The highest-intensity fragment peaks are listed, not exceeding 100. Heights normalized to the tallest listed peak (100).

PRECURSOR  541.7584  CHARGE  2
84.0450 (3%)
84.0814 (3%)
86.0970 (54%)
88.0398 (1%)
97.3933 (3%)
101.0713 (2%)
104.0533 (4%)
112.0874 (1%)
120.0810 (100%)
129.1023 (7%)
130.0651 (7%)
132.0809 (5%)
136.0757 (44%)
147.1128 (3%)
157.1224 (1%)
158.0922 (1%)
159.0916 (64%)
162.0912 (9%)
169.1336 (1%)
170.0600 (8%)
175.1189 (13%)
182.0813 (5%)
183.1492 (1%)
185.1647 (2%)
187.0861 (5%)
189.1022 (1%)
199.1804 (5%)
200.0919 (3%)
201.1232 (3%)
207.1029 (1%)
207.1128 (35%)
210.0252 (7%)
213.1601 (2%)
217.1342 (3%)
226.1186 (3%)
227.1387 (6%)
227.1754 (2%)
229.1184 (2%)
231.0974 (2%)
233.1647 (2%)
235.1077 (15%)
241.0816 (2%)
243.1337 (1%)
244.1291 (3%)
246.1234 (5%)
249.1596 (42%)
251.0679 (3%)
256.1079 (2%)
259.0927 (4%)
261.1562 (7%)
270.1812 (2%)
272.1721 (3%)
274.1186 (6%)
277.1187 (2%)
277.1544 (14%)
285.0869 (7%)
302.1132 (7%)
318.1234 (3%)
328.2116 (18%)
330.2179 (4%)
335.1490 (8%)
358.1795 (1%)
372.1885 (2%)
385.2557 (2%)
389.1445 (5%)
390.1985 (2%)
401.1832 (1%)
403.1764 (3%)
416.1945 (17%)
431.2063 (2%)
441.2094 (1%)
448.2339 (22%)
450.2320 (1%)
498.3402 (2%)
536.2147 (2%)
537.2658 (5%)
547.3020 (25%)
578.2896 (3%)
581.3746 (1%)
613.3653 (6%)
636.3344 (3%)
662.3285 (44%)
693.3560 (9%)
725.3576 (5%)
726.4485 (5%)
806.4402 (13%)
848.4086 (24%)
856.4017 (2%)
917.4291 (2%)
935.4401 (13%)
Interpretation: FSWDVIC[Carbamidomethyl]R (prob. 99%)
Modifications: carbamidomethylation on C7 | Monoisotopic mass: 1081.5015 Da | Error: +0.7 ppm | Bond coverage: 7 of 7 | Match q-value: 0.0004 | Taxon: Porites lobata | Order not fixed by the main ion series: none
Peaks accounted for: imm L/I 86.0970, imm D 88.0398, imm R-NH3 112.0874, imm F 120.0810, y1-NH3 158.0922, imm W 159.0916, y1 175.1189, int(VI-CO) 185.1647, a2 207.1128, int(VI) 213.1601, b2 235.1077, int(SW-CO) 246.1234, int(SW-H2O) 256.1079, int(SW) 274.1186, int(WD) 302.1132, y2-NH3 318.1234, y2 335.1490, int(SWD) 389.1445, int(WDV) 401.1832, b3-H2O 403.1764, y6-NH3++ 416.1945, y3-NH3 431.2063, y3 448.2339, b4 536.2147, y4 547.3020, y5 662.3285, y6 848.4086, y7-H2O 917.4291, y7 935.4401
Likely interfering peptide: EEVLDILPR (2+, m/z 542.31): b2 259.0927, y2 272.1721, y3 385.2557, y4 498.3402, y5 613.3653, y6 726.4485

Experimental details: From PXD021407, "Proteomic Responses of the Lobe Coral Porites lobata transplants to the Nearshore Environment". Organism(s): Porites lobata. Recorded for this sample: material: coral fragment; extract: host S9 post-mitochondrial protein fraction, tryptic digest. The digestion used trypsin. Run on Q Exactive, fragmented with HCD.